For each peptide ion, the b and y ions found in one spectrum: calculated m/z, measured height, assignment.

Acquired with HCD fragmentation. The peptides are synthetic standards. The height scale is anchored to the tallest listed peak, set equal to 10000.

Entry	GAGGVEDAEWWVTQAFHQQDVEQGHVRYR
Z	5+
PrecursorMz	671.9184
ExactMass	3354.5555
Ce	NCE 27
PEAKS
129.066   688 b2
175.119   877 y1
186.087   387 b3
243.109   518 b4
342.177   389 b5
458.249   321 y7^2
471.220   381 b6
551.273   808 y13^3
572.305   2472 y9^2
600.296   1026 y14^3
623.975   2213 y15^3
629.818   697 y10^2
666.661   2891 y16^3
693.847   725 y11^2
700.344   10000 y17^3
733.367   8022 y18^3
757.877   901 y12^2
786.326   779 b9
795.393   3630 y19^3
826.406   1423 y13^2
857.419   1554 y20^3
899.940   823 y14^2
900.434   1133 y21^3
915.491   605 y7
935.459   1240 y15^2
972.406   1144 b10
1143.602   762 y9
1158.485   481 b11

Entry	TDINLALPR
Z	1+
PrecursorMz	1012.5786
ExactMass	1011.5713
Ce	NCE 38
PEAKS
175.119   6963 y1
217.082   2324 b2
272.172   5576 y2
330.166   3276 b3
385.256   1240 y3
444.209   5640 b4
456.293   1076 y4
557.293   3606 b5
569.377   1085 y5
628.330   2029 b6
683.420   300 y6
741.414   534 b7
796.504   10000 y7
911.531   489 y8

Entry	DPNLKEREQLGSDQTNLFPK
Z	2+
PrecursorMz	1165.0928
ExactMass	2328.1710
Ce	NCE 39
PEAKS
147.113   3330 y1
213.087   1759 b2
244.166   10000 y2
327.130   3162 b3
391.234   2017 y3
440.214   1398 b4
684.349   1190 b12^2
697.352   348 b6
741.863   1273 b13^2
805.892   502 b14^2
856.416   1057 b15^2
1043.514   528 b18^2
1107.579   405 y19^2
1367.691   864 b12

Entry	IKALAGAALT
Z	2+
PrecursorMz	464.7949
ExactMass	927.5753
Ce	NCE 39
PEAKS
120.066   10000 y1
233.150   1862 y2
242.186   1344 b2
277.687   69 b6^2
313.223   1633 b3
426.307   246 b4
497.345   340 b5
554.366   558 b6
625.403   1779 b7
696.440   1335 b8
809.524   56 b9
815.499   19 y9

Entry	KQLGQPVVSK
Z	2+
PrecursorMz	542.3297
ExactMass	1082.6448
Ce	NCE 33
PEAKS
147.113   2556 y1
234.145   8628 y2
257.161   1536 b2
278.166   404 b5^2
326.692   1165 b6^2
333.213   4247 y3
370.245   1728 b3
376.227   617 b7^2
432.282   411 y4
469.277   1571 b9^2
478.282   310 y9^2
529.334   9282 y5
555.325   5029 b5
652.378   271 b6
657.393   371 y6
714.414   5669 y7
751.446   3399 b7
827.499   10000 y8
850.515   3066 b8
937.547   1411 b9
955.557   3868 y9

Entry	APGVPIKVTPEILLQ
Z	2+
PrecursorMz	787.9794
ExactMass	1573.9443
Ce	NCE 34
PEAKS
147.076   10000 y1
169.097   1458 b2
226.119   4370 b3
260.160   7456 y2
325.187   7725 b4
373.245   562 y3
422.240   224 b5
432.271   28 b9^2
480.797   88 b10^2
486.329   119 y4
535.324   624 b6
545.319   1736 b11^2
601.861   2625 b12^2
658.403   425 b13^2
663.419   418 b7
712.424   531 y6
762.487   756 b8
813.472   150 y7
863.535   1575 b9
960.588   58 b10
1040.635   131 y9
1089.630   1991 b11
1202.714   2620 b12
1250.772   1271 y11
1315.798   1515 b13
1406.862   46 y13
1428.882   378 b14

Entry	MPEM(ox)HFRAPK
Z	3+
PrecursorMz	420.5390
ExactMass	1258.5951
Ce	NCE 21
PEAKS
147.113   77 y1
229.101   35 b2
244.166   72 y2
315.203   24 y3
358.143   29 b3
451.737   231 y7^2
471.304   36 y4
508.726   30 b8^2
516.258   646 y8^2
564.785   10000 y9^2
618.372   29 y5
755.431   33 y6

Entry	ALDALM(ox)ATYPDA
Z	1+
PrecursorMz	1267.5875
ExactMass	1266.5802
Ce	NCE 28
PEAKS
185.128   620 b2
300.155   4250 b3
302.135   4937 y3
371.193   7163 b4
465.198   6338 y4
484.277   7109 b5
566.246   627 y5
631.312   10000 b6
637.283   589 y6
702.349   7520 b7
784.318   825 y7
803.397   6953 b8
966.460   4341 b9

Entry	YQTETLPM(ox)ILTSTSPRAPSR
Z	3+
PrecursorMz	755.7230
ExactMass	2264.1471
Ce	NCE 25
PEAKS
175.119   274 y1
292.129   5107 b2
393.177   788 b3
479.757   199 y9^2
522.219   414 b4
530.281   245 y10^2
586.823   270 y11^2
736.351   730 b6
765.409   9644 y14^2
821.951   1630 y15^2
872.475   3032 y16^2
936.996   2681 y17^2
987.520   10000 y18^2

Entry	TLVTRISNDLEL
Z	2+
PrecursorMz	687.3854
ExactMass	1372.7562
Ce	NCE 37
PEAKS
132.102   991 y1
215.139   2710 b2
261.145   121 y2
314.207   284 b3
415.255   107 b4
500.775   53 b9^2
571.356   804 b5
684.440   212 b6
771.472   280 b7
885.515   486 b8
959.516   132 y8
1000.542   10000 b9
1060.563   525 y9
1113.626   914 b10
1159.632   905 y10
1242.669   357 b11